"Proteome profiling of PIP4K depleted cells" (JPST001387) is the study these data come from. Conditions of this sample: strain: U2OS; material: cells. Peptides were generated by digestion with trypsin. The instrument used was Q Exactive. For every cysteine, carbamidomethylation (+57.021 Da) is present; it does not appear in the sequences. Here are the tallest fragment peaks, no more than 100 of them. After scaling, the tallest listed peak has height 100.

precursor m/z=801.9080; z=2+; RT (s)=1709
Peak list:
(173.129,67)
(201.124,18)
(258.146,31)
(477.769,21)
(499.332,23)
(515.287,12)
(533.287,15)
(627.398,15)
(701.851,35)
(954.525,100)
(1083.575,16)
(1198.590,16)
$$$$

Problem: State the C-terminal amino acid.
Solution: Residue: lysine (K).

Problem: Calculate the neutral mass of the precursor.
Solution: 1601.801 Da, from (m/z − 1.00728) × 2.

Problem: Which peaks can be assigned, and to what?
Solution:
* 499.332 = y4
* 627.398 = y5
* 954.525 = y8
* 477.769 = y8++
* 1083.575 = y9
* 1198.590 = y10
* 701.851 = y12++
* 201.124 = b2
* 258.146 = b3
* 533.287 = y9-H2O++
* 173.129 = a2

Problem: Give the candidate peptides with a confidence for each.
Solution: SLGFDEPTEQPVRK
ID confidence: confident, 99%

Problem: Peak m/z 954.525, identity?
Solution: Ion y8 is the peak at m/z 954.525: the last 8 residues (PTEQPVRK), charge 1+.